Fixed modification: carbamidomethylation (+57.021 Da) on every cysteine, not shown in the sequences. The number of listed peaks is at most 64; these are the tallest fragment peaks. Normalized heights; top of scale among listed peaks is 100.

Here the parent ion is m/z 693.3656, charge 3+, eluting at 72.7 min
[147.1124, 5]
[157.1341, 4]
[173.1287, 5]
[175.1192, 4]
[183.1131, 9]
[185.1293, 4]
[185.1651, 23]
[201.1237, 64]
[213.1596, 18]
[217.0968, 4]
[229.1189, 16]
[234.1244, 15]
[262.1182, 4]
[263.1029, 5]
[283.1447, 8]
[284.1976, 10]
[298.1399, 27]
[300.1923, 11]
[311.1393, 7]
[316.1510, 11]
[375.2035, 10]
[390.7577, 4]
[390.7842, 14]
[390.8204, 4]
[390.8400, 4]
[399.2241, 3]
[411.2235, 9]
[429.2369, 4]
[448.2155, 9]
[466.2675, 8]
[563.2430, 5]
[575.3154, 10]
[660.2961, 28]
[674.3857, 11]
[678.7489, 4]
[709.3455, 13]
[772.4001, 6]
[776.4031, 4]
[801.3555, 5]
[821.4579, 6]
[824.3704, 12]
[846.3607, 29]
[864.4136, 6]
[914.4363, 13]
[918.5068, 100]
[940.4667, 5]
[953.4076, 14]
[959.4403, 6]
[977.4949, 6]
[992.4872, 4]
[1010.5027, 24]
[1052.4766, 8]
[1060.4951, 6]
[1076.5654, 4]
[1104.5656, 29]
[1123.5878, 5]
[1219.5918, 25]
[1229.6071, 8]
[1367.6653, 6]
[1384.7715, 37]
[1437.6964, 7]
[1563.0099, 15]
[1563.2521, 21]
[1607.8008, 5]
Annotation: y1 +K 147.11 | y5 575.32 | y6 +V 674.39 | y7 +F 821.46 | y7²⁺ 411.22 | y8 +P 918.51 | y10 +GE 1104.57 | y11 +D 1219.59 | y13 +AF 1437.70 | b2 +DL 229.12 | b3 +S 316.15 | b4 +L 429.24 | b3-H2O 298.14 | a2 201.12 | VLA internal 284.20 | SLV internal 300.19
Leading candidate: DLSLVLAFDGEPFVNGEKK [99%]
Mods: none
Calculated monoisotopic mass: 2077.0732 Da
Bond coverage: 11 of 18
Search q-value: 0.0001
Observed mass: 2077.075 Da
Stretches of unproven order: D1-L2, V5-L6, A7-F8, G10-E11, N15-K18

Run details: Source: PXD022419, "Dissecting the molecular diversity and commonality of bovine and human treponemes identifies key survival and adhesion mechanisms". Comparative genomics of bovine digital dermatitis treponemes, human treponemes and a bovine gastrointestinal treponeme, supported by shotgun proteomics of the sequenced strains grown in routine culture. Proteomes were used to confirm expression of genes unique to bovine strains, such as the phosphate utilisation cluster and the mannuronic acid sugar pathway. Conditions of this sample: organism: Treponema phagedenis; material: cell pellet. Cleavage enzyme: trypsin. Acquisition instrument: Q Exactive.